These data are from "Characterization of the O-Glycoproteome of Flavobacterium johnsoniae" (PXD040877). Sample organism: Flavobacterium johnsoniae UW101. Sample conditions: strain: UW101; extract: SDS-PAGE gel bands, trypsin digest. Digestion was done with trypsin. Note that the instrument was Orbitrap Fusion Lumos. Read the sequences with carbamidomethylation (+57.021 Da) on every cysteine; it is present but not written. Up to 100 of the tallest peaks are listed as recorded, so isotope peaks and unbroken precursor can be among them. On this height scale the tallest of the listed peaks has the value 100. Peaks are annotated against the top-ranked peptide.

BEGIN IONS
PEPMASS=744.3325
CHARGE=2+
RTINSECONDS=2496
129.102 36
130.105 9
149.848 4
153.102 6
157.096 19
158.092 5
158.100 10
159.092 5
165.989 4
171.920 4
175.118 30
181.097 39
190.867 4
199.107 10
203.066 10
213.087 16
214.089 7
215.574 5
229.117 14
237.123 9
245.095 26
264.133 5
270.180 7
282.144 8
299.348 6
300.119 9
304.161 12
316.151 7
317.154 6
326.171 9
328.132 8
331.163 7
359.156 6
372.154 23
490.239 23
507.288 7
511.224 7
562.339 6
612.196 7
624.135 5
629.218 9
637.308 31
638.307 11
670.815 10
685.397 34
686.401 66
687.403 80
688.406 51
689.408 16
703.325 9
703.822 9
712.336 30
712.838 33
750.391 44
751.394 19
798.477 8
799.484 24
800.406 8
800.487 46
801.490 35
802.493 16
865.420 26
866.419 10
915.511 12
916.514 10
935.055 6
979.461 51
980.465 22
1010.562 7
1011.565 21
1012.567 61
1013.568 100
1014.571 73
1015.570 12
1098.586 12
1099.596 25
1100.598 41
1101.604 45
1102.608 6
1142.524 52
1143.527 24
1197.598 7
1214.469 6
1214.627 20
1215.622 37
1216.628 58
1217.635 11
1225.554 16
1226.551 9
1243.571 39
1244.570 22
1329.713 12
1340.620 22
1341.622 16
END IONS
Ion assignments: 158.09 is y1-NH3 | 159.09 is imm(W) | 175.12 is y1 | 181.10 is b2-CH4SO | 245.10 is b2 | 282.14 is b3-CH4SO | 304.16 is y2 | 328.13 is b3-H2O | 490.24 is y3 | 637.31 is y4 | 638.31 is y4 13C | 670.82 is y10²⁺ | 712.34 is parent-CH4SO²⁺ | 712.84 is parent-CH4SO²⁺ 13C | 750.39 is y5 | 751.39 is y5 13C | 865.42 is y6 | 866.42 is y6 13C | 979.46 is y7 | 980.47 is y7 13C | 1142.52 is y8 | 1143.53 is y8 13C | 1225.55 is y9-H2O | 1226.55 is y9-H2O 13C | 1243.57 is y9 | 1244.57 is y9 13C | 1340.62 is y10 | 1341.62 is y10 13C
ID: M[Oxidation]PTYNDLFWER
Conf.: secure, 99%
Monoisotopic mass: 1486.6551 Da; Precursor mass error: -3.1 ppm; Matched intensity: 34%; Bond coverage: 10 of 10; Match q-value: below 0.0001; Protein: TonB-dependent receptor (Fjoh_0091, A5FNU5); Position in protein: 393-403; Stretches of unproven order: none